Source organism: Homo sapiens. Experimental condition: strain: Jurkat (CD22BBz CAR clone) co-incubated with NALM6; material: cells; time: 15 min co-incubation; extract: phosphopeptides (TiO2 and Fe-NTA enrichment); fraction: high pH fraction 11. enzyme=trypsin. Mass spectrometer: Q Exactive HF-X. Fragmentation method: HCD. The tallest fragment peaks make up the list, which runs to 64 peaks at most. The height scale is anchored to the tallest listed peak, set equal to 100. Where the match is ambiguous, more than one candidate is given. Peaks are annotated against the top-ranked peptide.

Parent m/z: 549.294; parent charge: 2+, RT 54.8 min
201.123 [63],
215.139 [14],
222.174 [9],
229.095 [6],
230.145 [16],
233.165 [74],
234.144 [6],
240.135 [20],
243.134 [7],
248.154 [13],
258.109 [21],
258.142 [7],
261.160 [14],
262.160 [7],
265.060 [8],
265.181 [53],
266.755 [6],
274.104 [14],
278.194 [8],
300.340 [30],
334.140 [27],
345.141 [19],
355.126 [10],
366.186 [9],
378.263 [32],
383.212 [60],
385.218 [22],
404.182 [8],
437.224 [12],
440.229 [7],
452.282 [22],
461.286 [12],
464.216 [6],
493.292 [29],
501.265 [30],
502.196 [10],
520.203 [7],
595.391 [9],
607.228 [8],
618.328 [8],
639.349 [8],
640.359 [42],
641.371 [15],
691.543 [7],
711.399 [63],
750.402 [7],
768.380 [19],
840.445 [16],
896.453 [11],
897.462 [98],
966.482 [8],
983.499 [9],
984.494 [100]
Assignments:
b(2)	201.123
b(3)-H2O	240.135
y(2)-NH3	248.154
int(GEA)	258.109
b(3)	258.142
y(2)	265.181
int(SGE)	274.104
int(AFD)	334.140
int(SGEA)	345.141
y(3)	378.263
y(8)-H2O^2	440.229
y(4)	493.292
y(5)	640.359
y(6)	711.399
y(7)	840.445
y(8)	897.462
y(9)-H2O	966.482
y(9)	984.494
Sequence: LSGEAFDINK[+4.0251]
Confidence in the match: very high, 99%
Theoretical neutral mass: 1096.5702 Da
Protein match: Gem-associated protein 5 (GEMIN5, Q8TEQ6)